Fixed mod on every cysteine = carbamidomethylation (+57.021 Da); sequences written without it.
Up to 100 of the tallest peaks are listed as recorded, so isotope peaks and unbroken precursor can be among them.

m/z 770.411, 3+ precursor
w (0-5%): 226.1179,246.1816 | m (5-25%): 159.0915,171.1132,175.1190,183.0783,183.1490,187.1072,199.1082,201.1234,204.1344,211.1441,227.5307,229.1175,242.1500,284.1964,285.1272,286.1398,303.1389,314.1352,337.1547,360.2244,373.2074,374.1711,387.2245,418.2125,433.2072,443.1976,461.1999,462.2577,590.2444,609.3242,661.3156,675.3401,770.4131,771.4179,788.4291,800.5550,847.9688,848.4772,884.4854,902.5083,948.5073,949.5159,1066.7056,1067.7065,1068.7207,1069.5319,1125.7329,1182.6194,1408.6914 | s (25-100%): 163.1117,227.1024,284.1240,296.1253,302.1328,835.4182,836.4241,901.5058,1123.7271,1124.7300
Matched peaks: 246.1816 y(2) +VK, 462.2577 y(4) +SE, 609.3242 y(5) +F, 835.4182 y(7) +PE, 418.2125 y(7) 2+, 948.5073 y(8) +L, 1182.6194 y(10) +SF, 1408.6914 y(12) +PE, 171.1132 b(2) +LG, 675.3401 b(6), 788.4291 b(7) +L, 901.5058 b(8) +L, 884.4854 b(8)-NH3, 296.1253 internal-PES-H2O, 314.1352 internal-PES, 374.1711 internal-PEF, 461.1999 internal-PESF, 590.2444 internal-PEFSE, 836.4241 y(7) 13C, 902.5083 b(8) 13C, 949.5159 y(8) 13C
Peptide call: LGVQNYLLPESFLPEFSEVK
How sure: very high, 99%
Other candidates: none found
PTMs: none; Elemental formula: C109H165N23O32; Calculated mass: 2308.1991 Da; Cleavages seen: 10 of 19; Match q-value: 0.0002; Taxon: Myxococcus xanthus; Neutral mass: 2308.211 Da

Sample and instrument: Sampled organism(s): Myxococcus xanthus DK 1622. The sample: strain: DK1622 derivative. The peptides come from proteins digested with trypsin. Note that the instrument was Q Exactive.